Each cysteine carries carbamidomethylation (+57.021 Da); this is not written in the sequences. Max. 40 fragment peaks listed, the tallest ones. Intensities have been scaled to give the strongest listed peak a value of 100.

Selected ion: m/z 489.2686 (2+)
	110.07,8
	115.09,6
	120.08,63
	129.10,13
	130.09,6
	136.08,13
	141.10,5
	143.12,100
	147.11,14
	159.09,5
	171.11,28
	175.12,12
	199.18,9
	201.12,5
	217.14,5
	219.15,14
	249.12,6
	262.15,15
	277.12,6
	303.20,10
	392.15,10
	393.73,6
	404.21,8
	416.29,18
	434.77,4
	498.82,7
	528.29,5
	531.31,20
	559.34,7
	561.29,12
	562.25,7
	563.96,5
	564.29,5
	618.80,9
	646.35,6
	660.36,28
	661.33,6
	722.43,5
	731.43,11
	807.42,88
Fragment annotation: 147.11 y1 +K | 303.20 y3 +GV | 416.29 y4 +L | 531.31 y5 +D | 660.36 y6 +E | 807.42 y7 +F | 404.21 y7 2+ | 171.11 b2 +AV | 562.25 b5 +FED | 129.10 y1-H2O | 130.09 y1-NH3 | 143.12 a2 | 249.12 int. FE-CO | 277.12 int. FE | 392.15 int. FED | 120.08 F immonium
Potential peptides:
1) AVFEDLGVK, 99%
Theoretical neutral mass: 976.5229 Da | Precursor error: -0.3 ppm | Backbone bonds with an ion: 6 of 8 | Protein match: Trifunctional enzyme subunit alpha, mitochondrial (Hadha, Q8BMS1) | Protein positions: 447-455 | Organism: Mus musculus | Neutral mass: 976.523 Da | Cleavage: one end was not made by the enzyme | Order not shown by the fragments: A1-V2, G7-V8

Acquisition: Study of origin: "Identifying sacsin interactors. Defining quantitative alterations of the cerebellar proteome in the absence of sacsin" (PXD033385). The study's record names Homo sapiens and Mus musculus. Conditions of this sample: strain: C57BL/6; material: cerebellum; genotype: Sacs knockout; extract: whole tissue lysate (8 M urea); method: Orbitrap Exploris 480. Digestion enzyme: trypsin. Precursor fragmentation: HCD.